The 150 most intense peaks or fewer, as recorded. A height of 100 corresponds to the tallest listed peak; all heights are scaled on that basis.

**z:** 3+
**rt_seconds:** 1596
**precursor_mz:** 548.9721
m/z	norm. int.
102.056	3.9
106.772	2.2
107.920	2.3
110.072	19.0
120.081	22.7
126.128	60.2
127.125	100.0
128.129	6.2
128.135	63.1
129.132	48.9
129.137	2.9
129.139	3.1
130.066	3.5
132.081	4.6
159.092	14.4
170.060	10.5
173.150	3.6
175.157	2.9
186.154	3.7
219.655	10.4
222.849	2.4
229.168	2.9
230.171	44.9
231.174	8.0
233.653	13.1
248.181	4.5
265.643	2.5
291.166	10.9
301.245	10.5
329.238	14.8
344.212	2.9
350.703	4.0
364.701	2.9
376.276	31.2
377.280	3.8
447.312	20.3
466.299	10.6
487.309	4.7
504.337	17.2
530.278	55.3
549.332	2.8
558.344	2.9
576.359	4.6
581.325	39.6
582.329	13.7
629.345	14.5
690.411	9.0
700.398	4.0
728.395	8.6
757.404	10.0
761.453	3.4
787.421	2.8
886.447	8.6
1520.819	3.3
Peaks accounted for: 127.13 = reporter ion; 128.14 = reporter ion; 126.13 = reporter ion; 129.13 = reporter ion; 230.17 = whole tag; 581.33 = b3+; 376.28 = y1+; 120.08 = immonium F; 447.31 = y2+; 110.07 = immonium H; 329.24 = b1+; 582.33 = b3+ isotope; 233.65 = b2++; 291.17 = b3++; 466.30 = b2+; 301.25 = a1+; 728.40 = b4+; 231.17 = whole tag isotope; 128.13 = reporter ion; 576.36 = y3+; 700.40 = a4+; 102.06 = immonium E; 377.28 = y1+ isotope; 129.14 = reporter ion; 129.14 = reporter ion; 364.70 = b4++; 558.34 = y3-H2O+; 787.42 = y5-NH3+
Possible identities:
1. [TMT6plex]-VHDFLNNEAK[TMT6plex], 0.99
Modifications: a TMT 6/10/11-plex tag on the N-terminus and a TMT 6/10/11-plex tag on K10
Chemical formula: C68[13C]8H119N17[15N]2O21
Precursor mass error: -5.6 ppm
Explained intensity: 74%
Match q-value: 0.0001
Source protein: 6-phosphogluconate dehydrogenase, decarboxylating (pgd, F1Q883)
Observed mass: 1643.894 Da
Order not fixed by the main ion series: L5-N7

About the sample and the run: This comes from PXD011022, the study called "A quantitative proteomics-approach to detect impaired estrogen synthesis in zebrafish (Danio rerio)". Sampled organism(s): Danio rerio. Sample details: material: liver; time: 21 days exposure. Cleavage enzyme: trypsin. The mass spectrometer was Q Exactive.